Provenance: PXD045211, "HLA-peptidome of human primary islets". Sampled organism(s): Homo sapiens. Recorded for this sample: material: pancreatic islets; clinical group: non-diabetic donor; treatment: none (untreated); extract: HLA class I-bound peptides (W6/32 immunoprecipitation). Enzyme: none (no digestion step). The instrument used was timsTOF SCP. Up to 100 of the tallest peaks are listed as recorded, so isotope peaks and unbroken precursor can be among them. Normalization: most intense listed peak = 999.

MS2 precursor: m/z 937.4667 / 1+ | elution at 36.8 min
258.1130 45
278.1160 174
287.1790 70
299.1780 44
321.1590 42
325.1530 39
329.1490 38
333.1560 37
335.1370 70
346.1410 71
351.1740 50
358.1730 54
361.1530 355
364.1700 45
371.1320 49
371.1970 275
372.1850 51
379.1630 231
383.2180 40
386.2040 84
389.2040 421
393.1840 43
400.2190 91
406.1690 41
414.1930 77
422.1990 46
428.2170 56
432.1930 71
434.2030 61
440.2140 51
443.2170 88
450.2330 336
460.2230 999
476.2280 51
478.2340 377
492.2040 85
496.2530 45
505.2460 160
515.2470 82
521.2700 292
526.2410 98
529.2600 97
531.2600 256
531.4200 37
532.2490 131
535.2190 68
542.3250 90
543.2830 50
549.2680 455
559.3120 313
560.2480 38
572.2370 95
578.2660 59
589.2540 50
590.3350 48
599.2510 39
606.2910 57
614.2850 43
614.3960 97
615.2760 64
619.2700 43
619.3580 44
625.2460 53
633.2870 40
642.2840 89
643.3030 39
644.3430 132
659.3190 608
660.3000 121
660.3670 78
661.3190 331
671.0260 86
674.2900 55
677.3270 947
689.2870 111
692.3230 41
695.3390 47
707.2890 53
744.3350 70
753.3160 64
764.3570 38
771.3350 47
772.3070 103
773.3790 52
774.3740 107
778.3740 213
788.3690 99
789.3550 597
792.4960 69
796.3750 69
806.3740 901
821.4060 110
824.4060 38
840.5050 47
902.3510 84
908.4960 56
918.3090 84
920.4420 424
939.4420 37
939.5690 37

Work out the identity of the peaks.
ion	m/z
y3 +QEL	389.2040
y5 +VA	559.3120
y6 +T	660.3670
b2 +YN	278.1160
b3 +T	379.1630
b4 +V	478.2340
b5 +A	549.2680
b6 +Q	677.3270
b7 +E	806.3740
y3-H2O	371.1970
y4-NH3	443.2170
b4-H2O	460.2230
b5-H2O	531.2600
b5-NH3	532.2490
b6-H2O	659.3190
b6-NH3	660.3000
b7-H2O	788.3690
b7-NH3	789.3550
a3	351.1740
a4	450.2330
a5	521.2700
a7	778.3740
precursor-NH3	920.4420
QE internal	258.1130
VAQ internal	299.1780
AQE internal	329.1490
NTVA internal	386.2040
TVAQ internal	400.2190
VAQE internal	428.2170

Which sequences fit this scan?
YNTVAQEL
Confidence: 0.99

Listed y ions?
y3, y5 and y6.

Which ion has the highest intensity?
The m/z 460.2230 peak is b4-H2O, meaning the first 4 residues (YNTV), charge 1+ after loss of water.

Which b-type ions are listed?
b2, b3, b4, b5, b6 and b7.